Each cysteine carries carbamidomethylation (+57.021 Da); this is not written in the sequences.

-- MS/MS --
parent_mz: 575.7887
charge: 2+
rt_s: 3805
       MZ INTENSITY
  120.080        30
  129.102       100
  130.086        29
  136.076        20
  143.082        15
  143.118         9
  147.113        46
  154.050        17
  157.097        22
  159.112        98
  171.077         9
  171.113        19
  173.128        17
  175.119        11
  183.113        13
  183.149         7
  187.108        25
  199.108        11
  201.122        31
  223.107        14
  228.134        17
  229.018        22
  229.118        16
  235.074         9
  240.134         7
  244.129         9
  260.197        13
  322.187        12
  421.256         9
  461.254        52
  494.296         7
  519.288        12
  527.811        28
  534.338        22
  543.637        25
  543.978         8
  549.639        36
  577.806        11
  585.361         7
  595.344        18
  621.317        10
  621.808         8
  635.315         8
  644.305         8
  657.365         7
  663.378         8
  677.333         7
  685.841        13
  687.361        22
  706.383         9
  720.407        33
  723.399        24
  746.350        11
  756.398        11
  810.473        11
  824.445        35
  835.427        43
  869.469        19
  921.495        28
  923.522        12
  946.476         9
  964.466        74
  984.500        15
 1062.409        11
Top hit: SVEDGELVFR
Posterior probability: 99%
PTMs: none | Theoretical neutral mass: 1149.5666 Da | Precursor mass error: -3.3 ppm | Share of listed intensity explained: 28% | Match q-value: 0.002 | Source protein: Phytanoyl-CoA hydroxylase-interacting protein (PHYHIP, Q92561) | Measured neutral mass: 1149.563 Da | Order not shown by the fragments: S1-V2
Peak labels: {"159.11": "a2", "964.47": "y8", "835.43": "y7", "720.41": "y6", "120.08": "immonium F", "187.11": "b2", "534.34": "y4", "322.19": "y2", "175.12": "y1", "421.26": "y3", "946.48": "y8-18", "663.38": "y5"}

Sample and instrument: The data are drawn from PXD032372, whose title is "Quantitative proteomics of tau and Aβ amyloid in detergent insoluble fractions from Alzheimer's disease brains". The material is from Homo sapiens. Experimental condition: material: frontal cortex; clinical group: Alzheimer's disease. Proteolysis was carried out with trypsin. Acquisition details: instrument Orbitrap Eclipse, fragmentation HCD.